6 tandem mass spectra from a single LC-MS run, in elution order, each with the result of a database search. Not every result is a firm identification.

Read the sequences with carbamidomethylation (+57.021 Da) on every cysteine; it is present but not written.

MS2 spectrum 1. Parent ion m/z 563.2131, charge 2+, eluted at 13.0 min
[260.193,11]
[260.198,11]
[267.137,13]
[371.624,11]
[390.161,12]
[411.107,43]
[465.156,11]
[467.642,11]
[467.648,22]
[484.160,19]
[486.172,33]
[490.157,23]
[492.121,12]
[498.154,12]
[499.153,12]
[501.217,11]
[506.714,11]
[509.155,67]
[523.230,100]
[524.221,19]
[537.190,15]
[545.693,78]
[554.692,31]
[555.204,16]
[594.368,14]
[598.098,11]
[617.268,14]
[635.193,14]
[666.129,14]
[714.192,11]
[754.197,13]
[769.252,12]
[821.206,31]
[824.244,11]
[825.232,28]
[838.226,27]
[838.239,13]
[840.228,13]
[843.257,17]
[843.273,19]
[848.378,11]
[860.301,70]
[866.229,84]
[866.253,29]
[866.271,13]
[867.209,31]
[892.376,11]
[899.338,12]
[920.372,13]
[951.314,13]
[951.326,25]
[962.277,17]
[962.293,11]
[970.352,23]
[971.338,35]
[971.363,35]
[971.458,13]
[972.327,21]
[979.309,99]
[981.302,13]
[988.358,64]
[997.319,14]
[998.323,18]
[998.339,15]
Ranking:
1) HQY(+79.97)Y(+79.97)NLK, very strong, 99%
Chemical formula: C45H66N12O18P2; Monoisotopic mass: 1124.4093 Da; Mass error: +2.1 ppm; Residues the ladder does not order: Y4-N5
Fragment annotation:
y2	260.198
y6-NH3 2+	486.172
b6 2+	490.157
b3-NH3	492.121
b3	509.155
precursor-NH3 2+	554.692
y4	617.268
internal-Y(+79.97)Y(+79.97)NL	714.192
y5-NH3	843.273
y5	860.301
b5	866.229
a6	951.314
b6-NH3	962.277
y6-NH3	971.338
b6	979.309
y6	988.358

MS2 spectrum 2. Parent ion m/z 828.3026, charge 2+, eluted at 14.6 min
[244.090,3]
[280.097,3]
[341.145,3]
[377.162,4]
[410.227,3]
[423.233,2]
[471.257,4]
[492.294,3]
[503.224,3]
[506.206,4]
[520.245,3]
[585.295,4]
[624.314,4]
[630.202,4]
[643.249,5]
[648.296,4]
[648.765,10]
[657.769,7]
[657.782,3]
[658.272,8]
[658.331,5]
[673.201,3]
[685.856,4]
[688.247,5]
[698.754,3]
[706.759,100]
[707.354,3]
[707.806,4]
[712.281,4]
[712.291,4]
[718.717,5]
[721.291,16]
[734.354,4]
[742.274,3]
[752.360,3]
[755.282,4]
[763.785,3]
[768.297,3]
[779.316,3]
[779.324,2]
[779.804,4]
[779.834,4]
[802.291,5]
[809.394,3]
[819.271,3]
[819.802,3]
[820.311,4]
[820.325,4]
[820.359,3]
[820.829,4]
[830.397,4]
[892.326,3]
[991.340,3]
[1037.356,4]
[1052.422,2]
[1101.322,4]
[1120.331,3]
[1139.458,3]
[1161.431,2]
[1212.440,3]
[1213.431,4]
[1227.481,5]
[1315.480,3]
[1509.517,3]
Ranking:
1) ENPPVEDS(+79.97)SDEDDK, weak, 55%
2) ENPPVEDSS(+79.97)DEDDK, weak, 45%
These differ only in where the modification sits.
Fragment annotation (best match):
b2	244.090
b3	341.145
y3	377.162
y4	506.206
b5-NH3	520.245
b6-H2O	648.296
y12-H3PO4 2+	657.769
y12-H3PO4 2+ 13C	658.272
y12 2+	706.759
y13 2+	763.785
precursor-H3PO4 2+	779.316
precursor-NH3 2+	819.802
precursor-NH3 2+ 13C	820.311
y8-H3PO4	892.326
b10-H3PO4	1052.422
y9-H2O	1101.322
y11	1315.480
b13	1509.517

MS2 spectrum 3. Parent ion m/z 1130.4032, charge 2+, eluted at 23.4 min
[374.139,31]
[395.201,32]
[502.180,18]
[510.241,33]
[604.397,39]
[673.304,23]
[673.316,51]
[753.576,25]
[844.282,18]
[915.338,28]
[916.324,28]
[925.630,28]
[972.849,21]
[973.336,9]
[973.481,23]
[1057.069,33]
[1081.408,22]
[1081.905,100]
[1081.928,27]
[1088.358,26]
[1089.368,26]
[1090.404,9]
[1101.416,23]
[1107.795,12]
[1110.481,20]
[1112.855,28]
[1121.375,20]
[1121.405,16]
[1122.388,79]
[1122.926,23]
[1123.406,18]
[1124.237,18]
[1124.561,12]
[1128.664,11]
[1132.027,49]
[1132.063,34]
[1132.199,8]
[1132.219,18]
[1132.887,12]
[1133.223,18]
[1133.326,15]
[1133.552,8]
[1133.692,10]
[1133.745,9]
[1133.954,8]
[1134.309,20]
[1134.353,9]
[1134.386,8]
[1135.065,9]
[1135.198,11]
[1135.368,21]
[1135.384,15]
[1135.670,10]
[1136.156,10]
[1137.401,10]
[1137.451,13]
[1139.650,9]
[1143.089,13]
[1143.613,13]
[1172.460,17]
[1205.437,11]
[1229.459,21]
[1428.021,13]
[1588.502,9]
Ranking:
1) DAEDAVY(+79.97)GRDGY(+79.97)DYDGYR, moderate, 80%
2) DAEDAVY(+79.97)GRDGYDY(+79.97)DGYR, very weak, 5%
These differ only in where the modification sits.
Fragment annotation (best match):
y3	395.201
b5	502.180
y4	510.241
y5	673.304
b7	844.282
y14 2+	915.338
y15 2+	972.849
precursor-H3PO4 2+	1081.408
y8	1088.358
y8 13C	1089.368
precursor-H2O 2+	1121.405
b11	1229.459

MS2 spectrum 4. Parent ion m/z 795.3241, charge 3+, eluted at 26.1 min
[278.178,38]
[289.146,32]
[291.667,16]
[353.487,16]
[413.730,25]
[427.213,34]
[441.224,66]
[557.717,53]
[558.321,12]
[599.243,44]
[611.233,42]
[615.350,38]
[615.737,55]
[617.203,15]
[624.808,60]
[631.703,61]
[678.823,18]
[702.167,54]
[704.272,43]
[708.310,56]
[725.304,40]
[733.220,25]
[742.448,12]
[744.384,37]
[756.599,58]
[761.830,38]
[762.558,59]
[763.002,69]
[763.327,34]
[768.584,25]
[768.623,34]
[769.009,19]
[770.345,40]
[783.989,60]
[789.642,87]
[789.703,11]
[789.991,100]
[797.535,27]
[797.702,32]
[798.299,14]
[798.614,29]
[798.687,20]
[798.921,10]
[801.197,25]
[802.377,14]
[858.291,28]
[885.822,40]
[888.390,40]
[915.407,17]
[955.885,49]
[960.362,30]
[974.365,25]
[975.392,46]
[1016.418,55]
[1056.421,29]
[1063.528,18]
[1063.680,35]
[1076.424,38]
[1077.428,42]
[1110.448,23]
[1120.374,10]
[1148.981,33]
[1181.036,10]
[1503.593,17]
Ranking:
1) SKEEY(+79.97)QQTWY(+79.97)HEGPNSLK, strong, 85%
2) something unlisted, very weak, 15%
Chemical formula: C99H144N26O39P2; Monoisotopic mass: 2382.9559 Da; Mass error: -2.3 ppm; Residues the ladder does not order: K2-E4, Y5-Q6, Q7-Y10, P14-K18
Fragment annotation:
y8 2+	441.224
y5	558.321
y6	615.350
y7	744.384
y12-NH3 2+	761.830
y12 2+	770.345
precursor-NH3 3+	789.642
y14 2+	955.885
b8-H2O	1056.421
y16-NH3 2+	1076.424
b17-H2O 2+	1110.448
y17 2+	1148.981

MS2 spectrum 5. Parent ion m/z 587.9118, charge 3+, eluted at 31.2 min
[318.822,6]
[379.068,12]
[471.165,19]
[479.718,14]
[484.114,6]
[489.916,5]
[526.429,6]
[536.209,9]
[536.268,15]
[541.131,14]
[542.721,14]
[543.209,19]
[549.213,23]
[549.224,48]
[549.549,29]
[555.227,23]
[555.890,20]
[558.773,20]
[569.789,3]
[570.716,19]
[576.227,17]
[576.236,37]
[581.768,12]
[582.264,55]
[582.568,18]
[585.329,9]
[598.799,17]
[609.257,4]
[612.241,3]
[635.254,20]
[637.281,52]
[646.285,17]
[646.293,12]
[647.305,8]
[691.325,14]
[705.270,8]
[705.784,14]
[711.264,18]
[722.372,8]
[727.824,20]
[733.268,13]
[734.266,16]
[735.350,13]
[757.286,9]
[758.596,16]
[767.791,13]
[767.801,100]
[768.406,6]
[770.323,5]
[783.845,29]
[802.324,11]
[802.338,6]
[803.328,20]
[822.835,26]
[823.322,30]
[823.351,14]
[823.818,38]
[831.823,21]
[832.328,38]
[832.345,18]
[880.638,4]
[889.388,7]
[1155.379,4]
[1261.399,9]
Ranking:
1) VQY(+79.97)EGFRPGMY(+79.97)VR, very strong, 99%
Chemical formula: C73H110N20O25P2S; Monoisotopic mass: 1760.7147 Da; Mass error: -0.6 ppm; Residues the ladder does not order: G5-F6, G9-R13
Fragment annotation:
b3	471.165
y7 2+	479.718
b9-NH3 2+	549.224
y9 2+	581.768
y10-H2O 2+	637.281
y10 2+	646.285
y5	705.270
y11 2+	767.801
y6	802.338
y12-H2O 2+	822.835
y12-NH3 2+	823.322
y12-NH3 2+ 13C	823.818
y12 2+	831.823
y12 2+ 13C	832.328

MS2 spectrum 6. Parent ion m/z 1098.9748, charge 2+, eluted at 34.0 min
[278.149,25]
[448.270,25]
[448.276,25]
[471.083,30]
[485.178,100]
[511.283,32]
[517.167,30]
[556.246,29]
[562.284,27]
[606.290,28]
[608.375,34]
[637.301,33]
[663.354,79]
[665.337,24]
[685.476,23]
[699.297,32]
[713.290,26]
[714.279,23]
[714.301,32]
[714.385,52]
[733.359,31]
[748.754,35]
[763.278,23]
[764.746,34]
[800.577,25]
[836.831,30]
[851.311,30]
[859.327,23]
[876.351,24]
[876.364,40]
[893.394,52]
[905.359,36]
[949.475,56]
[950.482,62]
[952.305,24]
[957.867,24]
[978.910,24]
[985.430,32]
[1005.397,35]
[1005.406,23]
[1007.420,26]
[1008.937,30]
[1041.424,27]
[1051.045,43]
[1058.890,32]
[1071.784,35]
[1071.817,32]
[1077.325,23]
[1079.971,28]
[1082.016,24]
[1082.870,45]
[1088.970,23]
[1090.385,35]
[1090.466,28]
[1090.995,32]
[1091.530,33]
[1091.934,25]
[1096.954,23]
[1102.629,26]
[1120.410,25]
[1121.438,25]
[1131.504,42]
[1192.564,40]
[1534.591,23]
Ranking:
1) GLAY(+79.97)VEYENESQASQAVMK, strong, 90%
Chemical formula: C91H142N23O36PS; Monoisotopic mass: 2195.9446 Da; Mass error: -4.4 ppm; Residues the ladder does not order: G1-Y4, V5-E6, N9-E10, S11-A13, S14-V17, M18-K19
Fragment annotation:
y2	278.149
b4	485.178
y6	663.354
b6	713.290
b7	876.351
y9	949.475
y9 13C	950.482
b8	1005.397
y17-NH3 2+	1005.406
precursor-NH3 2+	1090.466
y11	1192.564
b13	1534.591

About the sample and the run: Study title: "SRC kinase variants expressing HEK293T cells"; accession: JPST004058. Sampled organism(s): Homo sapiens. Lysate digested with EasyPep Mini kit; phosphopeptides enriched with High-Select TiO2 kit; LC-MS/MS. The sample: strain: HEK293T; material: cell lysate; extract: TiO2 phosphopeptide enrichment. Digestion: trypsin.